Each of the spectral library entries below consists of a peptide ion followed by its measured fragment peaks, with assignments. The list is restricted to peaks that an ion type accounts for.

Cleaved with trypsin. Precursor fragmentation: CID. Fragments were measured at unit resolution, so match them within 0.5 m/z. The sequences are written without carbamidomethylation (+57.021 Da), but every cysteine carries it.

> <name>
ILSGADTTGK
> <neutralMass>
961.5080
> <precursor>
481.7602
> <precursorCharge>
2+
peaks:
199.2|13 "a2"
227.2|16 "b2"
314.4|3 "b3"
316.3|2 "y7-18^2"
406.4|4 "y4"
521.2|7 "y5"
522.2|2 "y5+i"
592.3|3 "y6"
649.4|10 "y7"
718.4|5 "y8-18"
736.4|100 "y8"
737.4|22 "y8+i"
798.5|3 "b9-18"
816.4|2 "b9"
831.5|3 "y9-18"
849.5|4 "y9"
//
Confidence in the match: high

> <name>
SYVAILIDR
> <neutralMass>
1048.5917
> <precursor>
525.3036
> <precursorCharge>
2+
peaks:
175.1|11 "y1"
223.1|39 "a2"
251.2|29 "b2"
290.3|17 "y2"
322.2|5 "a3"
332.3|19 "b3-18"
350.3|54 "b3"
400.3|7 "y7^2"
403.3|48 "y3"
534.2|15 "b5"
619.4|4 "a6"
629.4|98 "y5"
647.5|37 "b6"
700.5|100 "y6"
760.5|17 "b7"
799.6|74 "y7"
//
Confidence in the match: high